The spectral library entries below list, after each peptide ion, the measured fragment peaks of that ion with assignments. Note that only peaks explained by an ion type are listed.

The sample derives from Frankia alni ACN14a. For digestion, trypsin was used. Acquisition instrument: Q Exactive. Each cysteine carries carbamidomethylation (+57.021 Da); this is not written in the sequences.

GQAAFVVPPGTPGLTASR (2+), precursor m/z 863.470
120.0810 6 imm(F)
175.1194 5 y1
186.0872 5 b2
219.1126 2 int(AF)
247.1440 3 int(FV)
257.1242 8 b3
290.1494 7 int(AAF)
311.1349 2 b4-NH3
318.1814 3 int(AFV)
328.1617 4 b4
389.2177 8 int(AAFV)
475.2278 4 b5
527.2886 11 y11++
546.3060 3 a6
557.2709 6 b6-NH3
574.2986 10 b6
656.3433 3 b7-NH3
673.3694 3 b7
701.3929 5 y7
859.4641 3 y9
956.5166 6 y10
1035.5563 7 y11-H2O
1036.5518 7 y11-NH3
1053.5690 100 y11
1152.6381 19 y12
1251.7059 9 y13
1398.7716 4 y14
Confidence in the match: 99%

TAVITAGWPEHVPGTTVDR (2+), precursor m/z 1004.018
145.0972 4 a2
159.0910 2 imm(W)
173.0922 17 b2
175.1192 20 y1
272.1603 27 b3
343.1975 1 int(ITAG)
357.2479 2 a4
364.1617 3 int(PEH)
367.2355 2 b4-H2O
385.2438 8 b4
463.2294 5 int(PEHV)
486.2904 2 b5
490.2617 2 y4
539.3192 5 b6-H2O
557.3286 2 b6
571.2712 2 int(PGTTVD)
596.3404 8 b7-H2O
604.3066 11 y11++
614.3484 6 b7
697.3441 5 y12++
725.8596 5 y13++
745.3839 66 y7
761.3784 6 y14++
782.4227 3 b8-H2O
800.4316 7 b8
811.9095 4 y15++
844.4554 12 y8
868.4366 2 y16++
981.5149 12 y9
995.0085 5 precursor-H2O++
1110.5583 6 y10
1163.5834 12 b11
1189.6105 2 y11-H2O
1207.6066 100 y11
1234.6588 2 a12
1262.6538 14 b12
1393.6854 7 y12
1450.7010 26 y13
1521.7467 15 y14
1622.7961 19 y15
1735.8767 6 y16
Confidence in the match: 99%